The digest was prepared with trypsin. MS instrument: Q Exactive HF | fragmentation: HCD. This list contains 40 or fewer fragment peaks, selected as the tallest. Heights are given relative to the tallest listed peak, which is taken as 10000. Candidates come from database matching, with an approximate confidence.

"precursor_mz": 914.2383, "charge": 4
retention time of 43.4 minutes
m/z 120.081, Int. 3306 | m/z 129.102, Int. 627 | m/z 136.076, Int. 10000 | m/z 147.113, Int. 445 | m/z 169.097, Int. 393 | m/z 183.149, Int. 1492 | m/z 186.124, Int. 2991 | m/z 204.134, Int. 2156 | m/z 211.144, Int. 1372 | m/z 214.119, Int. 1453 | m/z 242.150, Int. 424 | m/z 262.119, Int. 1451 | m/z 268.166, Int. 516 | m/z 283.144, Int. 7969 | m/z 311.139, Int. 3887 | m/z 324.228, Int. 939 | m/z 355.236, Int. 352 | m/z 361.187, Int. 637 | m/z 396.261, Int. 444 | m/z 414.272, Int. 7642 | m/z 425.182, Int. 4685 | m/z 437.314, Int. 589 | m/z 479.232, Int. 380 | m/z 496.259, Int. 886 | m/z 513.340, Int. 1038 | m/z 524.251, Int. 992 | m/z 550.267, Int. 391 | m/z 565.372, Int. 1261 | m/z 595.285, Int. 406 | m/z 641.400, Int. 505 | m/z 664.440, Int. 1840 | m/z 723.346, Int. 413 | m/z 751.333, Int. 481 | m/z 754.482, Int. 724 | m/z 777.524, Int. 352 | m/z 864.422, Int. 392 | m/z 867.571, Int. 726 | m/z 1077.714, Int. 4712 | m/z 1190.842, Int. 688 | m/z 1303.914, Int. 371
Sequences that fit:
- YFNVAGAIEDGHIGEAHTTETHLIPIILQVPLGK [0.90]
Calculated mass: 3652.9253 Da
Precursor mass error: -0.3 ppm
Matched intensity: 88%
Cleavages seen: 12 of 33
Observed mass: 3652.924 Da
Order not fixed by the main ion series: Y1-F2, G6-A7, I8-I26, P31-L32
Matched peaks:
ion	m/z
y1+	147.113
y2+	204.134
y4+	414.272
y5+	513.340
y6+	641.400
y7+	754.482
y8+	867.571
b2+	311.139
b3+	425.182
b4+	524.251
b5+	595.285
b7+	723.346
y1-H2O+	129.102
y2-H2O+	186.124
y4-H2O+	396.261
a2+	283.144
a4+	496.259
internal IP-CO	183.149
internal IP	211.144
internal NV	214.119
internal LQ	242.150
internal FN	262.119
internal PLG	268.166
internal LIP	324.228
internal ILQ	355.236
internal FNV	361.187
internal LIPI	437.314
internal PIILQ	565.372
internal PIILQV	664.440
imm. F	120.081
imm. Y	136.076